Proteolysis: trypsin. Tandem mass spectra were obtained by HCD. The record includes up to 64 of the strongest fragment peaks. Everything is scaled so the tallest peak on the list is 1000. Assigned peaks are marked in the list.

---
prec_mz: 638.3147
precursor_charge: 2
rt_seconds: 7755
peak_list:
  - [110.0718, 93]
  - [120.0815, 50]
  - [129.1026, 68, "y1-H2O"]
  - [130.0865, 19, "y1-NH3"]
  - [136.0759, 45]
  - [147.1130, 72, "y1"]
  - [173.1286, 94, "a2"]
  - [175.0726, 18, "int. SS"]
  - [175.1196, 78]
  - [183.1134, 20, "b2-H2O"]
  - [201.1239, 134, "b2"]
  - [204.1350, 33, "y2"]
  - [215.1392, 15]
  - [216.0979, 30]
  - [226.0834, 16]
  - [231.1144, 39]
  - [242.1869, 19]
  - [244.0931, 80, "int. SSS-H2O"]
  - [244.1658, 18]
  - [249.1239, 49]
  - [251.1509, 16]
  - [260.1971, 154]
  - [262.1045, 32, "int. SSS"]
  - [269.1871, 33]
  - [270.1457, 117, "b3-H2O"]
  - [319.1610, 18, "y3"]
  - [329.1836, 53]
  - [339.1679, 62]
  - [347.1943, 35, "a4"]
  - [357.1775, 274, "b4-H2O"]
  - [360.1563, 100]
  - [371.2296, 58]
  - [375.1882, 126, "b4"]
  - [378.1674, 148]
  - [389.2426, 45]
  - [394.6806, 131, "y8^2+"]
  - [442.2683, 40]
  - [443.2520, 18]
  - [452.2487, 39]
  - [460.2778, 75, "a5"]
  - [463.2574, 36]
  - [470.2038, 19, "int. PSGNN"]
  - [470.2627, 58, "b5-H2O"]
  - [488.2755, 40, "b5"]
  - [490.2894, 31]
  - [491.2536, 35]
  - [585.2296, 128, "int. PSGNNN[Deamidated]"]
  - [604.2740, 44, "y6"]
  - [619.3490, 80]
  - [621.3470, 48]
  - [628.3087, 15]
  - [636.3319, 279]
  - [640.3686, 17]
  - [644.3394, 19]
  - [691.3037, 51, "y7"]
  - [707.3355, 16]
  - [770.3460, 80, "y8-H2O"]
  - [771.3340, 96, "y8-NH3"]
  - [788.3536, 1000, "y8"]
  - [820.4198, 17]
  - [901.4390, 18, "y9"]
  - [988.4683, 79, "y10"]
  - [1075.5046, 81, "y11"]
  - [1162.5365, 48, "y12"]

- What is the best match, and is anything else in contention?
  ISSSLPSGNNN[Deamidated]GK, 0.95

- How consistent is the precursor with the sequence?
  The m/z calculates to 638.3124, so the error is +3.6 ppm.

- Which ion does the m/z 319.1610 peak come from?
  Ion: y3. m/z: 319.1610. Corresponds to the last 3 residues (NGK), charge 1+.